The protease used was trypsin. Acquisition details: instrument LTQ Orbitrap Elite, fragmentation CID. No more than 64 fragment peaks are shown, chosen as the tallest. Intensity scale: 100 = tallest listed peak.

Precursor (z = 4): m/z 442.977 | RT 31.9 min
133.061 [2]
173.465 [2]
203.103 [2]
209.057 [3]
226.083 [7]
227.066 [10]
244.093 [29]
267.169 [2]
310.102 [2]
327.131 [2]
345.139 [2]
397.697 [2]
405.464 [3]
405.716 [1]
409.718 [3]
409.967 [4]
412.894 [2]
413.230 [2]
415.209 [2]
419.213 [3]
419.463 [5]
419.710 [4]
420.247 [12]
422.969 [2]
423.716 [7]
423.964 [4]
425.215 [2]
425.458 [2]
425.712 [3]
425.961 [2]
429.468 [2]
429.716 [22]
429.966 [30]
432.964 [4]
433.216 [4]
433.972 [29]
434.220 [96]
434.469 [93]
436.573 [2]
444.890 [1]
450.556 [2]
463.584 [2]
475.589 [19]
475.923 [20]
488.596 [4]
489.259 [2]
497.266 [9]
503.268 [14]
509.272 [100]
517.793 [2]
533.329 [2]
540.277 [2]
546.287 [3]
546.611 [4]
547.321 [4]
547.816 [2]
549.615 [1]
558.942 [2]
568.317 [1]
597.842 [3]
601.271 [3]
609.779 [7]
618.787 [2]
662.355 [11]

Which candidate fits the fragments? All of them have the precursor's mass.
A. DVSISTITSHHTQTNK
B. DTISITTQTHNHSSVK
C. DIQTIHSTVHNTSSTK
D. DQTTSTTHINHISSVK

DQTTSTTHINHISSVK, candidate D.

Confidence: 99%
Assignments: 509.27: y14+++ | 244.09: b2 | 475.92: y13+++ isotope | 475.59: y13+++ | 420.25: y4 | 662.36: y12++ | 227.07: b2-NH3 | 226.08: b2-H2O | 609.78: b11-H2O++ | 345.14: b3 | 450.56: b12+++ | 267.17: y5++ | 533.33: y5 | 413.23: y11+++ isotope | 517.79: y9++ | 618.79: b11++ | 425.22: int(HISS) | 412.89: y11+++ | 327.13: b3-H2O | 568.32: y10++